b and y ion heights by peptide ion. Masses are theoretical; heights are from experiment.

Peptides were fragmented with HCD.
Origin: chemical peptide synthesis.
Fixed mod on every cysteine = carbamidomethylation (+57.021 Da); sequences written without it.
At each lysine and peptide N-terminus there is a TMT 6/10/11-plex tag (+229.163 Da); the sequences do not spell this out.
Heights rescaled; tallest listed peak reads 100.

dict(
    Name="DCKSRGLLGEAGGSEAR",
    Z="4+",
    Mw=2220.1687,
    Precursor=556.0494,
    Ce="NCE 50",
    mzs=np.array([246.156, 175.119, 345.197, 576.274, 647.311, 525.629, 833.375, 431.746, 519.252, 375.199, 475.263, 462.231, 787.940, 568.315, 369.211, 587.322, 946.459, 388.218, 482.615, 505.228, 549.308, 1116.564, 553.313, 638.366, 425.913, 463.608, 581.824, 776.353, 231.619, 626.334, 636.836]),
    intensities=np.array([100.0, 93.0, 37.0, 32.0, 22.0, 13.0, 13.0, 11.0, 11.0, 10.0, 8.0, 7.0, 7.0, 6.0, 5.0, 5.0, 5.0, 4.0, 4.0, 4.0, 4.0, 4.0, 3.0, 3.0, 2.0, 2.0, 2.0, 2.0, 1.0, 1.0, 1.0]),
    annotation=["y2", "y1", "b1", "y6", "y7", "b10+++", "y9", "b3++", "y5", "y3", "b4++", "y4", "b10++", "b12+++", "b5+++", "b13+++", "y10", "b6+++", "b9+++", "b2", "b11+++", "y12", "b5++", "b7++", "b7+++", "b8+++", "b6++", "y8", "y4++", "y16+++", "y13++"]
)

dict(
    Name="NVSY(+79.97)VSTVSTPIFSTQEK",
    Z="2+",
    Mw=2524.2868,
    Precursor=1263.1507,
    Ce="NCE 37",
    mzs=np.array([344.213, 376.276, 443.282, 1178.662, 530.314, 968.525, 821.457, 872.412, 773.343, 505.318, 734.425, 633.377, 1366.742, 1159.560, 1279.710, 959.444, 1653.890, 1060.491, 1465.810, 1081.609, 1246.592]),
    intensities=np.array([100.0, 75.0, 74.0, 74.0, 56.0, 47.0, 45.0, 45.0, 42.0, 39.0, 34.0, 31.0, 28.0, 15.0, 13.0, 12.0, 12.0, 9.0, 9.0, 6.0, 5.0]),
    annotation=["b1", "y1", "b2", "y8", "b3", "y6", "y5", "b5", "b4", "y2", "y4", "y3", "y10", "b8", "y9", "b6", "y13", "b7", "y11", "y7", "b9"]
)

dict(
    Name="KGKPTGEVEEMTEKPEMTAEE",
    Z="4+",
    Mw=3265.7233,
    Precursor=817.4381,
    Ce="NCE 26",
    mzs=np.array([821.143, 806.324, 997.550, 896.508, 940.188, 973.871, 659.043, 148.060, 277.103, 581.680, 625.360, 1040.564, 702.057, 348.140, 449.188, 872.016, 1163.582, 807.495, 1292.624]),
    intensities=np.array([100.0, 21.0, 16.0, 11.0, 11.0, 11.0, 10.0, 9.0, 8.0, 7.0, 7.0, 5.0, 4.0, 3.0, 3.0, 3.0, 3.0, 2.0, 2.0]),
    annotation=["b14+++", "y7", "b19+++", "b16+++", "b17+++", "b18+++", "b12+++", "y1", "y2", "b10+++", "b11+++", "b20+++", "b13+++", "y3", "y4", "b10++", "y8", "b9++", "y9"]
)

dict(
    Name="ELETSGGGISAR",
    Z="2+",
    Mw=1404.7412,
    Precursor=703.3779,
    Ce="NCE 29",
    mzs=np.array([359.213, 1047.543, 805.416, 601.339, 175.119, 472.297, 960.484, 704.369, 934.459, 1073.568, 1231.637, 789.419, 1160.600]),
    intensities=np.array([100.0, 96.0, 88.0, 69.0, 67.0, 52.0, 52.0, 45.0, 44.0, 40.0, 29.0, 11.0, 11.0]),
    annotation=["b1", "y11", "y9", "b3", "y1", "b2", "b8", "y8", "y10", "b9", "b11", "b5", "b10"]
)

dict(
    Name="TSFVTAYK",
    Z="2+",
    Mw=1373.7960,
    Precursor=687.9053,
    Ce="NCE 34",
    mzs=np.array([711.424, 565.318, 376.276, 664.387, 539.339, 331.218, 610.376, 418.250, 765.434, 836.472, 810.492, 1044.593, 999.535, 957.561]),
    intensities=np.array([100.0, 77.0, 73.0, 63.0, 60.0, 57.0, 49.0, 48.0, 43.0, 41.0, 37.0, 34.0, 21.0, 20.0]),
    annotation=["y4", "b3", "y1", "b4", "y2", "b1", "y3", "b2", "b5", "b6", "y5", "y7", "b7", "y6"]
)

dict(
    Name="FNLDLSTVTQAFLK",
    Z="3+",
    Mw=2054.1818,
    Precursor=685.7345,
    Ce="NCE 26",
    mzs=np.array([636.428, 376.276, 489.360, 707.465, 1119.625, 835.524, 936.572, 832.477, 919.509, 1020.556, 719.393, 1220.672]),
    intensities=np.array([100.0, 87.0, 58.0, 48.0, 29.0, 24.0, 24.0, 21.0, 20.0, 19.0, 16.0, 11.0]),
    annotation=["y3", "y1", "y2", "y4", "b8", "y5", "y6", "b5", "b6", "b7", "b4", "b9"]
)